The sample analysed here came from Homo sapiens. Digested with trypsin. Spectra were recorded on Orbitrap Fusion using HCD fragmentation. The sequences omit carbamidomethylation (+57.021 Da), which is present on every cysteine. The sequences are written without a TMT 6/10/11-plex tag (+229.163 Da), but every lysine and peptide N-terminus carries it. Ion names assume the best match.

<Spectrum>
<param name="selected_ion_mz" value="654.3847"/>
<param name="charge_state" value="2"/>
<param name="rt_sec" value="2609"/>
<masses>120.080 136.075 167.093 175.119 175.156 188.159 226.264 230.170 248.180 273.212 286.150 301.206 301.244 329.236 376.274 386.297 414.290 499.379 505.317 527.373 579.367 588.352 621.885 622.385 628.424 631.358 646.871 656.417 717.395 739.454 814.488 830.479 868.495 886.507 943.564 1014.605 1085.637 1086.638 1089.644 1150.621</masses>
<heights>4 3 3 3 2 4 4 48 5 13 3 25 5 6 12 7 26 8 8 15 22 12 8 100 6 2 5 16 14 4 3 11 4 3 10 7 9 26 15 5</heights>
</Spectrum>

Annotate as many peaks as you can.
y1 +K = 376.274, y2 +E = 505.317, b1 +A = 301.206, b2 +L = 414.290, b3 +I = 527.373, b4 +E = 656.417, y3-CH4SO = 588.352, y4-CH4SO = 717.395, y5-CH4SO = 830.479, y6-CH4SO = 943.564, b5-CH4SO = 739.454, b6-CH4SO = 868.495, a1 = 273.212, a2 = 386.297, a3 = 499.379, a4 = 628.424, precursor-CH4SO 2+ = 622.385, intact tag = 230.170

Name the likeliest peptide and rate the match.
#1 ALIEM(ox)EK, probability 0.99